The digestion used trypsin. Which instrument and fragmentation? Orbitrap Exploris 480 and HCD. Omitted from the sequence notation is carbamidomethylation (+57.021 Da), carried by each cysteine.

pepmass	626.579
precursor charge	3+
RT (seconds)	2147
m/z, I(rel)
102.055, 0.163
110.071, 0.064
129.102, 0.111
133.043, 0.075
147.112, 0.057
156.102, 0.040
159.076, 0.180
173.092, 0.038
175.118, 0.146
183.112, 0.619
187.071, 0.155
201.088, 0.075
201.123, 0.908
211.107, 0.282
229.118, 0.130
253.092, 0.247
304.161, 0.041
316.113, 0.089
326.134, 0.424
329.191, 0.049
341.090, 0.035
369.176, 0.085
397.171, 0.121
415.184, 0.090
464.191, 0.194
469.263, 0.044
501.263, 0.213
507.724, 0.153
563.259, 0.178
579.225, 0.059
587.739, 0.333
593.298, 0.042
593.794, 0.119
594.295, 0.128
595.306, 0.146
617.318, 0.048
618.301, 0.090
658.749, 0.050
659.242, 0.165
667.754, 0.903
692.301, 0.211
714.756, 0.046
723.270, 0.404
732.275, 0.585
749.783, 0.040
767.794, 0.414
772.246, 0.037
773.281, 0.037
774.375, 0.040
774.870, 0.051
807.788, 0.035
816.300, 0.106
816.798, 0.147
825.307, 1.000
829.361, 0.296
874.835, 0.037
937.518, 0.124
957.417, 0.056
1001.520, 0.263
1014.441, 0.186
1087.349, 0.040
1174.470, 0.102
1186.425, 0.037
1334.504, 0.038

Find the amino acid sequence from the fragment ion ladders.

Converting the precursor at m/z 626.579 (3+) to neutral mass gives 1876.715 Da.

The y ladder begins at 19.018 (water plus a proton) and is read from the C-terminus:
y1 175.118: +156.100 = R
y2 304.161: +129.043 = E
y3 464.191: +160.030 = C(+57.02)
y4 563.259: +99.068 = V
y5 692.301: +129.042 = E
y6 829.361: +137.060 = H
y7 957.417: +128.056 = Q
y8 1014.441: +57.024 = G
y9 1174.470: +160.029 = C(+57.02)
y10 1334.504: +160.034 = C(+57.02)
What remains between the final y ion and the whole peptide (MH+)? 543.22 = a gap, left open

b ladder (N-terminus first), start = proton (1.007):
b2 229.118: +228.111 = a gap, perhaps D + L/I, or E + V, or M + P
b ion 415.184: +186.066 = a gap, perhaps W, or A + D, or E + G
b ion 1186.425: +771.241 = a gap, left open

Between the cleavages of b 415.184 and y 1334.504, by the precursor mass: 129.04 = E

Combined: {228.111}{186.066}ECCGQHEVCER. These steps give only the mass of each gap.

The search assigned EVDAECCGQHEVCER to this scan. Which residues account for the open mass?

EV accounts for the 228.111 gap (calc. 228.111).
DA accounts for the 186.066 gap (calc. 186.064).
Peptide mass: 1876.714 Da (calculated).

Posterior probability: 0.99
Identified fragments: 825.307 -> y13²⁺, 201.123 -> a2, 667.754 -> y10²⁺, 732.275 -> y11²⁺, 326.134 -> b3-H2O, 767.794 -> y12²⁺, 723.270 -> y11-H2O²⁺, 587.739 -> y9²⁺, 829.361 -> y6, 211.107 -> b2-H2O, 692.301 -> y5, 464.191 -> y3, 1014.441 -> y8, 159.076 -> internal DA-CO, 563.259 -> y4, 659.242 -> y10-NH3²⁺, 102.055 -> a1, 187.071 -> internal DA, 507.724 -> y8²⁺, 816.798 -> y13-NH3²⁺, 175.118 -> y1, 229.118 -> b2, 397.171 -> b4-H2O, 816.300 -> y13-H2O²⁺, 1174.470 -> y9, 415.184 -> b4, 316.113 -> internal DAE, 201.088 -> internal AE, 133.043 -> imm(C(cam)), 110.071 -> imm(H), 579.225 -> y9-NH3²⁺, 957.417 -> y7, 658.749 -> y10-H2O²⁺, 304.161 -> y2, 173.092 -> internal AE-CO, 1334.504 -> y10, 1186.425 -> b10, 874.835 -> y14²⁺